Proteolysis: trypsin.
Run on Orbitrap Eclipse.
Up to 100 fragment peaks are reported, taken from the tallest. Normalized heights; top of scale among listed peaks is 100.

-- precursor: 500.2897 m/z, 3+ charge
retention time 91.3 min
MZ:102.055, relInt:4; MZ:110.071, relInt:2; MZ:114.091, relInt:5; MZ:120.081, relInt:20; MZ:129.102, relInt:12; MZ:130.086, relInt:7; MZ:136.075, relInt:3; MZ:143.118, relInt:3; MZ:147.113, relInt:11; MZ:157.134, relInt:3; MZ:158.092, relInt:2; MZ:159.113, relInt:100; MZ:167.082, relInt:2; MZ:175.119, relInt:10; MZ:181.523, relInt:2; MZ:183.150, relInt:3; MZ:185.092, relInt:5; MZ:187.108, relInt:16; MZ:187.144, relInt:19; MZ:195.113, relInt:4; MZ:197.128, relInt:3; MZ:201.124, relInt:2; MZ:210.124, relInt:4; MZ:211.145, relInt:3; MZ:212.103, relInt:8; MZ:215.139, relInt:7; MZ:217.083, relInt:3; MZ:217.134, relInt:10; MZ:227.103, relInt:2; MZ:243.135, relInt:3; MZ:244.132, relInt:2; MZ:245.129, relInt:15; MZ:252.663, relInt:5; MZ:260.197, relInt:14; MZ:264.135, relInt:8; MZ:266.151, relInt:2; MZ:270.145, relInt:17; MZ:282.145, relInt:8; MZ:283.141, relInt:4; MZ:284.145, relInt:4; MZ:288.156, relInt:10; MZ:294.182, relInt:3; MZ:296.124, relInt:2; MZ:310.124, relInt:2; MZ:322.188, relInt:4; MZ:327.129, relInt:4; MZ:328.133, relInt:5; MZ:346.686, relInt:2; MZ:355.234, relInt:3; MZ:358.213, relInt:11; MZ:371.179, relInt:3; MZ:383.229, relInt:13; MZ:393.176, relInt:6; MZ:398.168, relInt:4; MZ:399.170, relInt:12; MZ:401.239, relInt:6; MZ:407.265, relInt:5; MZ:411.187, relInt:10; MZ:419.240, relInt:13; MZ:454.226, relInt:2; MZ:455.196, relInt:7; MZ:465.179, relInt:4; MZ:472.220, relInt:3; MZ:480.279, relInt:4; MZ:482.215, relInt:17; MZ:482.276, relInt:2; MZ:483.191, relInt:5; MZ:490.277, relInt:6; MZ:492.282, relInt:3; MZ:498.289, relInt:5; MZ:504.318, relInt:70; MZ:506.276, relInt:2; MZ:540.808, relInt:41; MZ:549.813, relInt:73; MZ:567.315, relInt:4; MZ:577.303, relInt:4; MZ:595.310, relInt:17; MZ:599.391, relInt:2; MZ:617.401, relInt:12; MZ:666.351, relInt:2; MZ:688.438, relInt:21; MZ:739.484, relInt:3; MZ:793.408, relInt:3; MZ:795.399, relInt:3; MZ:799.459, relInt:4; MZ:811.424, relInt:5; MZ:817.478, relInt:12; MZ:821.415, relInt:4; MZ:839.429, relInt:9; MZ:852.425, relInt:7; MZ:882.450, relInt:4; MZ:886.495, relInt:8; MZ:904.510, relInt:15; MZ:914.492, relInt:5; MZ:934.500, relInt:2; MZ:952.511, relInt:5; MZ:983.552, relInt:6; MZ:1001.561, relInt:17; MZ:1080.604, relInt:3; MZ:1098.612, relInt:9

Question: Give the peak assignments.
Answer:
ion	m/z
imm. E	102.055
imm. F	120.081
y1-H2O	129.102
y1-NH3	130.086
y1	147.113
a2	159.113
int. PS-H2O	167.082
int. LP-CO	183.150
int. PS	185.092
b2	187.108
int. TL-CO	187.144
int. PP	195.113
int. TL-H2O	197.128
int. VT	201.124
int. LP	211.145
int. TL	215.139
int. SE	217.083
int. PF-CO	217.134
int. PF	245.129
y4(2+)	252.663
y2	260.197
int. PPS-H2O	264.135
b3-H2O	270.145
int. PPS	282.145
b3	288.156
int. LPF	358.213
b4-H2O	383.229
b4	401.239
y3	407.265
int. PPSE	411.187
b5-H2O	480.279
y9-H2O(2+)	492.282
b5	498.289
y4	504.318
y10-H2O(2+)	540.808
y10(2+)	549.813
int. PPSEAL	595.310
y5	617.401
y6	688.438
b8-H2O	793.408
b8	811.424
y7	817.478
b9	882.450
y8-H2O	886.495
y8	904.510
y9-H2O	983.552
y9	1001.561
y10-H2O	1080.604
y10	1098.612

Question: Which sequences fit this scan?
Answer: SVTLPPSEALPFLK
Confidence in the match: firm

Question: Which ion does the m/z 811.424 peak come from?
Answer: That's b8 at m/z 811.424, in other words the first 8 residues (SVTLPPSE), charge 1+.

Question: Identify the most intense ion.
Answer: For m/z 159.113, the assignment is a2: the first 2 residues (SV), charge 1+, minus CO.

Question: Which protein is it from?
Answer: Tic21 (Q09S70, Pisum sativum), residues 268 to 281; the same sequence is also encoded elsewhere (other genes: 1).